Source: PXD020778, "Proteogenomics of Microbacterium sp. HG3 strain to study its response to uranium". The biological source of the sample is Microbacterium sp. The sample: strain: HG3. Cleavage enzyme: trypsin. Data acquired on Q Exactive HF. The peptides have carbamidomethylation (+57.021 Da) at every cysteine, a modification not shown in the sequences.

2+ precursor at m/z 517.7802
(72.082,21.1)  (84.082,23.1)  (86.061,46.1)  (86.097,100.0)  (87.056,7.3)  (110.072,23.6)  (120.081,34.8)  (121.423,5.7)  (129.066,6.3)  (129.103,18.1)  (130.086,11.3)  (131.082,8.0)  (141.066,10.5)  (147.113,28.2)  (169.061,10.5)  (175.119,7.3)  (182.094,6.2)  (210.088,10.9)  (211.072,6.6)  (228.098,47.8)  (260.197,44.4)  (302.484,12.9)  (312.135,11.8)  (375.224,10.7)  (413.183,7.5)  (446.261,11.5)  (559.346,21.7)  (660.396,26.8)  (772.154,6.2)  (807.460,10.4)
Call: [Acetyl]-ANFTIADIK
ID confidence: weak
Next best: [Acetyl]-ANFTIADLK - weak
The I/L forms fit the peaks equally well.
Observed mass: 1033.546 Da
Identified fragments for the leading candidate:
84.08,K-NH3 immonium
86.06,a1
86.10,L/I immonium
87.06,N immonium
120.08,F immonium
129.10,y1-H2O
130.09,y1-NH3
147.11,y1
210.09,b2-H2O
211.07,b2-NH3
228.10,b2
260.20,y2
375.22,y3
446.26,y4
559.35,y5
660.40,y6
807.46,y7